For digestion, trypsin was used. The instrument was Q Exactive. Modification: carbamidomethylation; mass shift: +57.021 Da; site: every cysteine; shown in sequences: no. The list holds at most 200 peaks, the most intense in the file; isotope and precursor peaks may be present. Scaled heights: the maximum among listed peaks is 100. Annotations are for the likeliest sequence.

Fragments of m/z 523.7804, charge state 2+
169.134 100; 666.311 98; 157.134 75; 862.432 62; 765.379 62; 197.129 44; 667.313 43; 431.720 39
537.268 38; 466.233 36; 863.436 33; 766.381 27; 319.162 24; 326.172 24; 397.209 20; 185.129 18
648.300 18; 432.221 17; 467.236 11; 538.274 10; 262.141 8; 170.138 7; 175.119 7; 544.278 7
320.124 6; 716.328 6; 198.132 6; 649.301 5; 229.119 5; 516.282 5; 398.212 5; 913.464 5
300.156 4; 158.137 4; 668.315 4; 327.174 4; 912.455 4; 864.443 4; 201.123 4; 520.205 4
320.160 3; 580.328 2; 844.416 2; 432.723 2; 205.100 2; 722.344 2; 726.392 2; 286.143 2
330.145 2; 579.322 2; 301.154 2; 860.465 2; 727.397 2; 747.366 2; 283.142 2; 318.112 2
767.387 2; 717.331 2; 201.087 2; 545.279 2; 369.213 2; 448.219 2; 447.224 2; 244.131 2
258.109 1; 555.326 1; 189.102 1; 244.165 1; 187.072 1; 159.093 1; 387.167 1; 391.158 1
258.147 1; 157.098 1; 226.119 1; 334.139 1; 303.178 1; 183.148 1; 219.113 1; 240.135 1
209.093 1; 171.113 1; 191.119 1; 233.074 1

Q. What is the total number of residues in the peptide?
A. The peptide has 10 residues.

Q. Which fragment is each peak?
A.
| m/z | ion |
|---|---|
| 169.13 | internal PV-CO |
| 666.31 | y6 |
| 157.13 | a2 |
| 862.43 | y8 |
| 765.38 | y7 |
| 197.13 | internal PV |
| 667.31 | y6+i |
| 431.72 | y8^2 |
| 537.27 | y5 |
| 466.23 | y4 |
| 863.44 | y8+i |
| 766.38 | y7+i |
| 319.16 | y3 |
| 326.17 | internal PVE |
| 397.21 | internal PVEA |
| 185.13 | b2 |
| 648.30 | y6-H2O |
| 432.22 | y8^2+i |
| 467.24 | y4+i |
| 538.27 | y5+i |
| 262.14 | y2 |
| 170.14 | internal PV-CO+i |
| 544.28 | internal PVEAF |
| 320.12 | internal FGD |
| 198.13 | internal PV+i |
| 649.30 | y6-H2O+i |
| 229.12 | internal VE |
| 398.21 | internal PVEA+i |
| 300.16 | internal VEA |
| 158.14 | a2+i |
| 668.32 | y6+2i |
| 327.17 | internal PVE+i |
| 864.44 | y8+2i |
| 201.12 | internal VE-CO |
| 844.42 | y8-H2O |
| 432.72 | y8^2+2i |
| 205.10 | internal FG |
| 301.15 | y3-H2O |
| 747.37 | y7-H2O |
| 767.39 | y7+2i |
| 201.09 | internal EA |
| 545.28 | internal PVEAF+i |
| 448.22 | y4-H2O |
| 447.22 | internal VEAF |
| 244.13 | y2-H2O |
| 219.11 | internal AF |
| 191.12 | internal AF-CO |

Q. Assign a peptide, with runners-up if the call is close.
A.
- ALPVEAFGDK	firm

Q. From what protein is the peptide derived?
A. WSC domain-containing protein (THAPSDRAFT_21592, B8BWS1, Thalassiosira pseudonana), residues 59 to 68.